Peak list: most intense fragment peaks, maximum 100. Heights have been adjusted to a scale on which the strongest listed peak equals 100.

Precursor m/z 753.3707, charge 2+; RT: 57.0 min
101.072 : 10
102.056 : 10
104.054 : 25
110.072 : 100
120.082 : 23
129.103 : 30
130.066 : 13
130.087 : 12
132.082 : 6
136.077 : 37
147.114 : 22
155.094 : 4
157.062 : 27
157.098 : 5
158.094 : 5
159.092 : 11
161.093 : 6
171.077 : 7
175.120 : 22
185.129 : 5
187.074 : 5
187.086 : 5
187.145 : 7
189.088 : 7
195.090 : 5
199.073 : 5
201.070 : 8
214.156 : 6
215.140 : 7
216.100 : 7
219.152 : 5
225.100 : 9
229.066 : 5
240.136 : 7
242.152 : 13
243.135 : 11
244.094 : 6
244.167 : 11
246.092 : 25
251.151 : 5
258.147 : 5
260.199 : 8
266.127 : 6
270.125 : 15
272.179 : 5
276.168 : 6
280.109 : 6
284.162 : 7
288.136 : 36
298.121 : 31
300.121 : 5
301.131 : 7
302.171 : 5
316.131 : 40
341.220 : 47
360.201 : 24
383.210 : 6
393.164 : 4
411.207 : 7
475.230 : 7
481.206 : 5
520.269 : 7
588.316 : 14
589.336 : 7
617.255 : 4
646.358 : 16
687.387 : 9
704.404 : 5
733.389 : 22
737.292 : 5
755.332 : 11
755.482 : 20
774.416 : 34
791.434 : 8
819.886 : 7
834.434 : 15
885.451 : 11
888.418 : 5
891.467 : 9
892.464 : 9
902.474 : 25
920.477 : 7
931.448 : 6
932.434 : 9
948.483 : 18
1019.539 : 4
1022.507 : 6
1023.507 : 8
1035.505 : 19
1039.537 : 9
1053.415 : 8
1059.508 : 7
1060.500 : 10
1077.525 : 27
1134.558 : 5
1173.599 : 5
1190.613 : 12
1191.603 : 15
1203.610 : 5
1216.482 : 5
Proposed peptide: EWIENTSGGNSAIK (99%)
Mass error: +7.3 ppm; Intensity explained: 28%; Cleavages seen: 9 of 13; From protein: Ecm29p (ECM29, A0A1D8PKU7); Location: 1529-1542; Taxon: Candida albicans; Observed mass: 1504.727 Da; Stretches of unproven order: E1-W2, G9-A12
Peak identities: a_1 102.056; y_1-H2O 129.103; y_1-NH3 130.087; y_1 147.114; Imm-W 159.092; y_2 260.199; a_2 288.136; b_2-H2O 298.121; b_2 316.131; b_3-H2O 411.207; y_6 589.336; y_7 646.358; y_8 733.389; y_9 834.434; y_10-NH3 931.448; y_10 948.483; y_11-H2O 1059.508; y_11-NH3 1060.500; y_11 1077.525; y_12 1190.613
Likely interfering peptide: MNFSHGSYEYHQSVIDNAR [z=3] - y_1 175.120; b_2 246.092; y_3 360.201; b_3 393.164; y_4 475.230; y_5 588.316; b_5 617.255; y_6 687.387; y_7 774.416; y_8 902.474; y_9 1039.537; b_9 1053.415; b_10 1216.482

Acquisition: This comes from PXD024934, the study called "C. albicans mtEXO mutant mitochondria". Material from Candida albicans was analysed. Conditions of this sample: material: isolated mitochondria; extract: FASP trypsin digest. The digest was prepared with trypsin. MS instrument: LTQ Orbitrap Elite | fragmentation: HCD.